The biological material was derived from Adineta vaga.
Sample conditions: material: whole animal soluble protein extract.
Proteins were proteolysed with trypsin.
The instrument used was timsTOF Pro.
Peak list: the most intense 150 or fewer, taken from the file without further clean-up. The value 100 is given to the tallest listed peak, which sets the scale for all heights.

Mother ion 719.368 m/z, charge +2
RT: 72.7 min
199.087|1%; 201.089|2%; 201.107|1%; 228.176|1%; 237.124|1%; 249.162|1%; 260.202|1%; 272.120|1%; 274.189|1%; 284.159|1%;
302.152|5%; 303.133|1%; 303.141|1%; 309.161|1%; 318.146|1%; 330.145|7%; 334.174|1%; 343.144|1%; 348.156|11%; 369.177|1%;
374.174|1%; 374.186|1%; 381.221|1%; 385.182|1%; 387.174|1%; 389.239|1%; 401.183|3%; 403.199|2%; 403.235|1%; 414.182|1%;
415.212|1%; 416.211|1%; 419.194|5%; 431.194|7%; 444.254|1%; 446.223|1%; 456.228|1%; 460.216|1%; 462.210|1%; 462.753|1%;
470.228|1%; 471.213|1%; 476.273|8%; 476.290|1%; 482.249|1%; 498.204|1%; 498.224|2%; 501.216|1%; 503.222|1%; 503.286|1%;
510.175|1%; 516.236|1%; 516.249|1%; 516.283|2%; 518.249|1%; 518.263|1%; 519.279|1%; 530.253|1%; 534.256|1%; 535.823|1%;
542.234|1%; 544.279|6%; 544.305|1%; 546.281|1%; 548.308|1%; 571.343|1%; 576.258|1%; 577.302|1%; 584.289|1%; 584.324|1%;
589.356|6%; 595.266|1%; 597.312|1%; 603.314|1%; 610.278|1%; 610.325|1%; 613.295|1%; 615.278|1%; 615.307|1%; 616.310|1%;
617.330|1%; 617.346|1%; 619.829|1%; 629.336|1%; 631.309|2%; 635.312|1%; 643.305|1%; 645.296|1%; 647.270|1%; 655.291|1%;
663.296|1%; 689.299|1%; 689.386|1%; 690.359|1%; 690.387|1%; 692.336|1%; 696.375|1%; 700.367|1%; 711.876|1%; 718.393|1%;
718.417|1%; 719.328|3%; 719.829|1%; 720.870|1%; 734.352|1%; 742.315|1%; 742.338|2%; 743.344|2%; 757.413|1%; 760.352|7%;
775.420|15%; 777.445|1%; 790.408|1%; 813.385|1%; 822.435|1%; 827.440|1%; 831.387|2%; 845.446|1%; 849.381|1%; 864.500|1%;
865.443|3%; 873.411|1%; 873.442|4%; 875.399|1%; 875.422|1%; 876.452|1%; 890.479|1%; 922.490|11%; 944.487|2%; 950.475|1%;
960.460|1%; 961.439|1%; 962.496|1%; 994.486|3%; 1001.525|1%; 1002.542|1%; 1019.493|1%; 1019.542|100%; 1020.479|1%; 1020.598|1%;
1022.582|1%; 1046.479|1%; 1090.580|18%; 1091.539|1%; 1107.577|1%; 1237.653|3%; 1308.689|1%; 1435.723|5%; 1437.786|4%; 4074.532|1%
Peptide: EAFAPFGEISEIK
P(correct): 99%
Chemical formula: C67H100N14O21
Theoretical neutral mass: 1436.7187 Da
Share of listed intensity explained: 65%
Bonds covered: 9 of 12
Identified fragments: 201.089: b2, 302.152: internal-PFG, 330.145: b3-H2O, 348.156: b3, 389.239: y3, 401.183: b4-H2O, 419.194: b4, 431.194: internal-PFGE, 476.273: y4, 516.249: b5, 544.279: internal-PFGEI, 571.343: y5-H2O, 589.356: y5, 610.325: y11-H2O^2, 631.309: internal-PFGEIS, 757.413: y7-H2O, 775.420: y7, 849.381: b8, 922.490: y8, 1001.525: y9-H2O, 1019.542: y9, 1090.580: y10, 1237.653: y11, 1308.689: y12